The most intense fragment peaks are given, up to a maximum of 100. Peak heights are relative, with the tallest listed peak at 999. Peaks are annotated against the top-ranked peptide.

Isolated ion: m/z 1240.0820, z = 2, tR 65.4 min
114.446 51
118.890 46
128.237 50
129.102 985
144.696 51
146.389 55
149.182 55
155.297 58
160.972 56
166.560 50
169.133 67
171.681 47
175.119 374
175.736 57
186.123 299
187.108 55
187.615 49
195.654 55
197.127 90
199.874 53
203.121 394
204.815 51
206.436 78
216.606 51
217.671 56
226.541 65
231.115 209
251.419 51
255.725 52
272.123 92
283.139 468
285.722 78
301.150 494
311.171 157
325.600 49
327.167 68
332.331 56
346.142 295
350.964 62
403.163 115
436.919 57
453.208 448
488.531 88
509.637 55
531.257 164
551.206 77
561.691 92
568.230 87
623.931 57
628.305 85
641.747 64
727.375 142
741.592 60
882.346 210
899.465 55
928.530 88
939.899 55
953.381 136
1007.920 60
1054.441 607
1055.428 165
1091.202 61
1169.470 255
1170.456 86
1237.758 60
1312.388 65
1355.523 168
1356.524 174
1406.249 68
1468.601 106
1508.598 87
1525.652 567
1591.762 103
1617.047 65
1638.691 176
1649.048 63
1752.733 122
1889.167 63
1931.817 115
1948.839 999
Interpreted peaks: 175.119: y1, 453.208: y3, 568.230: y4, 882.346: y7, 953.381: y8, 1054.441: y9, 1169.470: y10, 1525.652: y13, 231.115: b2, 346.142: b3, 403.163: b4, 531.257: b5, 628.305: b6, 727.375: b7, 551.206: y4-NH3, 203.121: a2, 272.123: internal VDG, 301.150: internal DGK, 311.171: internal PVN
Peptide: MVDGKPVNLGLWDTAGQEDYDR [0.99]
PTMs: none
Molecular formula: C107H163N29O37S
Calculated mass: 2478.1485 Da
Matched intensity: 42%
Neutral mass: 2478.149 Da
Stretches of unproven order: M1-V2, N8-L9, G10-W12, G16-E18, Y20-D21

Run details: Sampled organism(s): Homo sapiens. Recorded for this sample: clinical group: histologically normal; time: adult; material: B cells; extract: basic reversed-phase peptide fractionation; method: basic reversed-phase fractionation, LTQ Orbitrap Elite; fraction: 17. The data were collected using HCD fragmentation.